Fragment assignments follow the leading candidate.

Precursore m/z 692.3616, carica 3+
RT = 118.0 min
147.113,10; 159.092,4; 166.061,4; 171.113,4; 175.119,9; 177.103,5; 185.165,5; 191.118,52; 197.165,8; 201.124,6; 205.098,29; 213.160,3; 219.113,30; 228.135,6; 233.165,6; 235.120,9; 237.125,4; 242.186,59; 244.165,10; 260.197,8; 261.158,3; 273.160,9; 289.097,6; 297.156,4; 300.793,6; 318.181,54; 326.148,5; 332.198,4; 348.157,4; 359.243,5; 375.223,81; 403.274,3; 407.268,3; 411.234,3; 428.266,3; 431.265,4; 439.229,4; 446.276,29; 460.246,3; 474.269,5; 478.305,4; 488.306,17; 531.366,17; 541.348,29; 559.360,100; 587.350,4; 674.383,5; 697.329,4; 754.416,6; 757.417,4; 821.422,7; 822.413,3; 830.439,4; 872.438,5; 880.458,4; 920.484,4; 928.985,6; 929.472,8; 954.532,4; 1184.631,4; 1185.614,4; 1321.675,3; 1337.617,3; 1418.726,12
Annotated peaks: 147.113 [y1 +K], 260.197 [y2 +L], 407.268 [y3 +F], 478.305 [y4 +A], 754.416 [y6 +FE], 954.532 [y8 +TV], 1184.631 [y10 +TE], 1418.726 [y12 +PH], 872.438 [y15++ +STH], 928.985 [y16++ +L], 219.113 [b2 +AF], 332.198 [b3 +L], 1321.675 [b12], 242.186 [y2-H2O], 920.484 [y16-NH3++], 191.118 [a2], 326.148 [STH internal], 348.157 [FEA internal], 439.229 [LSTH internal]
Suggested sequence: AFLSTHPHTETVFEAFLK (99%)
Mods: none | Theoretical neutral mass: 2074.0524 Da | Mass error: +5.1 ppm | Bonds covered: 10 of 17 | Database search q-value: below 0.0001 | Measured neutral mass: 2074.063 Da | Stretches of unproven order: A1-F2, S4-H6, P7-H8, T9-E10, T11-V12, F13-E14

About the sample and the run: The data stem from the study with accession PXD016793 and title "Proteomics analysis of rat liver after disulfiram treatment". The sample was prepared from Rattus norvegicus. Enzyme: trypsin. Measured on Q Exactive (HCD).